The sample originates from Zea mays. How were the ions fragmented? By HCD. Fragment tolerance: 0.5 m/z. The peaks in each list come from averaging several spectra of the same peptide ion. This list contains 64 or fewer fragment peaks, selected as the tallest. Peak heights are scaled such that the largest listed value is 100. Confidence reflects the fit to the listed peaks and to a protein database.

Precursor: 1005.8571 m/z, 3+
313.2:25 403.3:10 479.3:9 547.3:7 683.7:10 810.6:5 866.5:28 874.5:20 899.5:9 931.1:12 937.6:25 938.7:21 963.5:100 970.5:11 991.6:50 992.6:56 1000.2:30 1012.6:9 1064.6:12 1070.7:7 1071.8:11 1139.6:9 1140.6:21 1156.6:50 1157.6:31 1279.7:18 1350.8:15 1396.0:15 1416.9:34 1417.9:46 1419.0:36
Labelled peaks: y5 = 479.3; y9 = 874.5; y12 = 1156.6; y29 2+ = 1396.0; y30 3+ = 963.5; b9 = 899.5; b10 = 970.5; b12 = 1140.6; b22 2+ = 1071.8; y12-NH3 = 1139.6; b8-H2O = 810.6; b14 or y14 = 1350.8; prec-H2O 3+ = 1000.2; y12 isotope = 1157.6
What it could be:
  KPPEMTSGAAVAPLTTIGHPNAPIGQSTSGK, 0.90
Molecular formula: C130H215N37O43S; Monoisotopic mass: 3014.5495 Da; Stretches of unproven order: P3-A9, V11-A12, P13-H19, P20-A22, P23-Q26, S27-K31